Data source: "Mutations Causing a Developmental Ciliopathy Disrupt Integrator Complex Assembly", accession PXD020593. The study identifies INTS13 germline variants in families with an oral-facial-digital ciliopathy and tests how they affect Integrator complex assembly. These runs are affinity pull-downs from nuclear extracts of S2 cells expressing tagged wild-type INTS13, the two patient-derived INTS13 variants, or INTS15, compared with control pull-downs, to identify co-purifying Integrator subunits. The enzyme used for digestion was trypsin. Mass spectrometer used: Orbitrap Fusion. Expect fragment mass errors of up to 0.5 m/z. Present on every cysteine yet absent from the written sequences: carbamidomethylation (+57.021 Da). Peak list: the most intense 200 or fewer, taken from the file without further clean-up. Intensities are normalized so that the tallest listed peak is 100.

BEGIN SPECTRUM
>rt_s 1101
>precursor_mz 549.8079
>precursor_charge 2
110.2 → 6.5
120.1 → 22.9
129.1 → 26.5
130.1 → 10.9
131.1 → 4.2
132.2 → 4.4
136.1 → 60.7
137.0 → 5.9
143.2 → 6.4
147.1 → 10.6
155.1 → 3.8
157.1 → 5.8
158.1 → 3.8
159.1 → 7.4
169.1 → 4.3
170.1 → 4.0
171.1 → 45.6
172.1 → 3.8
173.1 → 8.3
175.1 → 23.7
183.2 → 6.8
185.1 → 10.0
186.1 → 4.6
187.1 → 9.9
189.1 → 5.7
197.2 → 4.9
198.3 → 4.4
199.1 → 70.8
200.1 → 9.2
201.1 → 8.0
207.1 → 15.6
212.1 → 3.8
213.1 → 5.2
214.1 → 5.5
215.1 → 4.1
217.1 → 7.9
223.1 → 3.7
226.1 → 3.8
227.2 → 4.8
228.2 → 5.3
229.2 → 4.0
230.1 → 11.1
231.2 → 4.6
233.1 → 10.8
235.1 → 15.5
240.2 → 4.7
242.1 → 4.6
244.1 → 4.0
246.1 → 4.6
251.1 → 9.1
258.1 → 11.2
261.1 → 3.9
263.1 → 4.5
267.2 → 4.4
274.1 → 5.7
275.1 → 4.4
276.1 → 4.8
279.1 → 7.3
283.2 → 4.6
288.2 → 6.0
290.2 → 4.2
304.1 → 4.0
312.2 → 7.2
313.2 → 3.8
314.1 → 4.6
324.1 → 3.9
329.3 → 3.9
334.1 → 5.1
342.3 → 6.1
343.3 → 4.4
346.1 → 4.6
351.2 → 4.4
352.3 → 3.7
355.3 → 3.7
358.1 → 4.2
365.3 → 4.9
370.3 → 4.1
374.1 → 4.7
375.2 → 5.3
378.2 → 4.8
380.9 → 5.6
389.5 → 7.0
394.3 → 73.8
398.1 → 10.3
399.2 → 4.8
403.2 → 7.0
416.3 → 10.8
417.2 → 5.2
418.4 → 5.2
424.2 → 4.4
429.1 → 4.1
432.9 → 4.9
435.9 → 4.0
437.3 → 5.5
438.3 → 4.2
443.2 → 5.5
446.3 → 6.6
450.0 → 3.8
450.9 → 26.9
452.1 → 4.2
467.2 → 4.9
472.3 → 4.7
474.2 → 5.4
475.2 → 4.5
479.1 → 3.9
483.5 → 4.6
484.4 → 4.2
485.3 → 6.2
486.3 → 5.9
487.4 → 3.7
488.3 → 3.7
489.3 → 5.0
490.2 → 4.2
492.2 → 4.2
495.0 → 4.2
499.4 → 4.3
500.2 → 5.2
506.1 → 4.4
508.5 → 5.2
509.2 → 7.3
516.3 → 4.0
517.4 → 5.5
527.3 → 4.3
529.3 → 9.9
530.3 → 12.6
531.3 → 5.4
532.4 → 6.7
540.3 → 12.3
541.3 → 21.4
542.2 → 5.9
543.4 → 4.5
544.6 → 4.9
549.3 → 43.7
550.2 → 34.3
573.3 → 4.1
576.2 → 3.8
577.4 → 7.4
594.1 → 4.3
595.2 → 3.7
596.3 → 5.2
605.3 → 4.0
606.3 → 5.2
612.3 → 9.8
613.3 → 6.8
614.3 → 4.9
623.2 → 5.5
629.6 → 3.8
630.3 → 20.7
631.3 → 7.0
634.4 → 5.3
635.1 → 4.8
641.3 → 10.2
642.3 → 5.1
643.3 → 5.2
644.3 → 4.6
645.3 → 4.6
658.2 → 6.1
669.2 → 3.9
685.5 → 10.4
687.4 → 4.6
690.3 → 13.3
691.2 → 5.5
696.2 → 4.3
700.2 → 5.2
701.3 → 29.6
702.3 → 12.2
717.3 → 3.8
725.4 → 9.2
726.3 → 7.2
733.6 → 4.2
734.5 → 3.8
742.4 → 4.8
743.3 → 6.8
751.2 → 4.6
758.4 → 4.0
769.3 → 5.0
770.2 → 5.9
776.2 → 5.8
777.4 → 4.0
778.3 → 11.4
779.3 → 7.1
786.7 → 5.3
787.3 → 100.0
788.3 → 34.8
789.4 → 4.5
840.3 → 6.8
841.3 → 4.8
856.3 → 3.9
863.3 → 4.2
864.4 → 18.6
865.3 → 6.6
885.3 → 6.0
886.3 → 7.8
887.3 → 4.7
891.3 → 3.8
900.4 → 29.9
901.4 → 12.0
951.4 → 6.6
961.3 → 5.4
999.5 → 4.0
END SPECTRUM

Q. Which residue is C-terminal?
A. R (arginine).

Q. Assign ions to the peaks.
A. 175.1 = y1 | 416.3 = y3 | 530.3 = y4 | 690.3 = y5 | 787.3 = y6 | 394.3 = y6++ | 900.4 = y7 | 450.9 = y7++ | 999.5 = y8 | 199.1 = b2 | 312.2 = b3 | 171.1 = a2 | 531.3 = y4 isotope | 691.2 = y5 isotope | 788.3 = y6 isotope | 901.4 = y7 isotope

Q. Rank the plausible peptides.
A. VVLPCNLQR
Conf.: almost certain

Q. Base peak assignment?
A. That's y6 at m/z 787.3, in other words the last 6 residues (PCNLQR), charge 1+.